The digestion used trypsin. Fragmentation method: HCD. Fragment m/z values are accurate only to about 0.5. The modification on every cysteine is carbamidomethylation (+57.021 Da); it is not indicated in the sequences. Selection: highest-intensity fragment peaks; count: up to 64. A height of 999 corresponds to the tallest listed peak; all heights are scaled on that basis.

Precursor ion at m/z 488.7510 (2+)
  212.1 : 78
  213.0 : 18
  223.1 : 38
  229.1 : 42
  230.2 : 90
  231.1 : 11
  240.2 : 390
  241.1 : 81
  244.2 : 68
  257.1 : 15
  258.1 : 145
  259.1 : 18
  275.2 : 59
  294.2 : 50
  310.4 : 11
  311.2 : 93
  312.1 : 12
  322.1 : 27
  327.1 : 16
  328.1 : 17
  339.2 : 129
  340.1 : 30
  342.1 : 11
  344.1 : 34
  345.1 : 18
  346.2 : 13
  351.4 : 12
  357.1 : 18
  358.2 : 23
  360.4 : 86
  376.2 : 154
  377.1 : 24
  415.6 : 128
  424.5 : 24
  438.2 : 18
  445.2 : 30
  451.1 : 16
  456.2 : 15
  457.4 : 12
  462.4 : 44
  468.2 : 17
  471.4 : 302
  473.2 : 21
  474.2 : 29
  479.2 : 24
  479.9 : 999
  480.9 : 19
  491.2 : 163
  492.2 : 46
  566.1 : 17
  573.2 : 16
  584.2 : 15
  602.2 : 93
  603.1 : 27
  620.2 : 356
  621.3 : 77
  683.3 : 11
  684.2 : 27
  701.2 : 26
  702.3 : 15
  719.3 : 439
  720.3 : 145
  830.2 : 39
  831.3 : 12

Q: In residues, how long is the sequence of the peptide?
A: Length: 8 residues.

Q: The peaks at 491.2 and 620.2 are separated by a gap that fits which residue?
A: Spacing 129.0 -> glutamate (E), residue mass 129.0.

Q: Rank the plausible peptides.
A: EQVEDTKK, 99%

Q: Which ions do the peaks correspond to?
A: 275.2 y2, 376.2 y3, 491.2 y4, 620.2 y5, 719.3 y6, 360.4 y6^2, 830.2 b7, 358.2 y3-18, 473.2 y4-18, 474.2 y4-17, 602.2 y5-18, 701.2 y6-18, 339.2 b3-18, 684.2 b6-18, 258.1 b2 or y2-17, 479.9 precursor-18^2, 377.1 y3 isotope, 492.2 y4 isotope, 621.3 y5 isotope, 720.3 y6 isotope, 831.3 b7 isotope

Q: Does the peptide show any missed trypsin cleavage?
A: Uncut after K7; total 1.

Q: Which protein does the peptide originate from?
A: Negative regulator of genetic competence ClpC/MecB (clpC, P37571), residues 451 to 458.